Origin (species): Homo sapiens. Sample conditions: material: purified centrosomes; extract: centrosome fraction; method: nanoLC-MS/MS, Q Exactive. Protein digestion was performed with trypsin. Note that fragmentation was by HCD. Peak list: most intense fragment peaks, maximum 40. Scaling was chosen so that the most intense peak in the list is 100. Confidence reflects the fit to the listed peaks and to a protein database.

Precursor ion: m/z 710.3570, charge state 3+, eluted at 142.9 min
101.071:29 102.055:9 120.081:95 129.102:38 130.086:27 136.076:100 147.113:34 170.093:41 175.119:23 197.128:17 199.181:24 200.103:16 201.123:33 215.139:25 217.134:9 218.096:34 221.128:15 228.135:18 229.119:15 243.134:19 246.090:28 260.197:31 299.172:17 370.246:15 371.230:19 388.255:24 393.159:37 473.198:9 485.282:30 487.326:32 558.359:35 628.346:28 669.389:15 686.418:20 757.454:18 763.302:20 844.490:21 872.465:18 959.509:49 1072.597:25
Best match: NMFATESYIIDSAQAVQIK (99%)
Modifications: none
Chemical formula: C94H149N23O31S
Monoisotopic mass: 2128.0511 Da
Neutral mass: 2128.049 Da
Annotation: immonium Q 101.071, immonium E 102.055, immonium F 120.081, y_1-H2O 129.102, y_1-NH3 130.086, immonium Y 136.076, y_1 147.113, int AQ 200.103, int ID-CO 201.123, a_2 218.096, int VQ 228.135, int ID 229.119, b_2 246.090, y_2 260.197, int QAV 299.172, y_3-H2O 370.246, y_3-NH3 371.230, y_3 388.255, b_3 393.159, y_4 487.326, y_5 558.359, y_6-NH3 669.389, y_6 686.418, y_7 757.454, b_7-H2O 763.302, y_8 844.490, y_9 959.509, y_10 1072.597